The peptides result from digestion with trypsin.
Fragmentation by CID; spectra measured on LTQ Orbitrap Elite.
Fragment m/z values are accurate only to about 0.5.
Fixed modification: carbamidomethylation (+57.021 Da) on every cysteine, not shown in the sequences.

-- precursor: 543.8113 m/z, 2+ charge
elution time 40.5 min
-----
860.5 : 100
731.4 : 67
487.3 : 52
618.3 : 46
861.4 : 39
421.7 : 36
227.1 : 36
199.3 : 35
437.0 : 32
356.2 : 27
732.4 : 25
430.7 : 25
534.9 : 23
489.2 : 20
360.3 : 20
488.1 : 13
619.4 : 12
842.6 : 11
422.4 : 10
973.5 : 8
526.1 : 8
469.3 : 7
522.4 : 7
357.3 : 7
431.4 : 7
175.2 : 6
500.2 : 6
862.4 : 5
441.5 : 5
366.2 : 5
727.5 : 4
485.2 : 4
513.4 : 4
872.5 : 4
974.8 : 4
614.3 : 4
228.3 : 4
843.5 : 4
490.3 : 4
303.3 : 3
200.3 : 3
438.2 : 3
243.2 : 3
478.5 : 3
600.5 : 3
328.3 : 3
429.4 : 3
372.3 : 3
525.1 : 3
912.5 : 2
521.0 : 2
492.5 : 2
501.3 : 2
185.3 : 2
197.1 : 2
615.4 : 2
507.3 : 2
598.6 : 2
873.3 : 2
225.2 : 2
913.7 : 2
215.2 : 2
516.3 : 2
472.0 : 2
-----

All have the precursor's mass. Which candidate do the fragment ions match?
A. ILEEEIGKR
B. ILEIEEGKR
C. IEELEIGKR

The answer is B.

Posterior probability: 99%
Explained peaks: 860.5 [y7]; 731.4 [y6]; 487.3 [y8 2+]; 618.3 [y5]; 861.4 [y7 iso1]; 227.1 [b2]; 199.3 [a2]; 356.2 [b3]; 732.4 [y6 iso1]; 430.7 [y7 2+]; 534.9 [prec-H2O 2+]; 489.2 [y4]; 360.3 [y3]; 619.4 [y5 iso1]; 973.5 [y8]; 469.3 [b4]; 357.3 [b3 iso1]; 175.2 [y1]; 366.2 [y6 2+]; 727.5 [b6]; 490.3 [y4 iso1]; 303.3 [y2]; 328.3 [a3]; 912.5 [b8]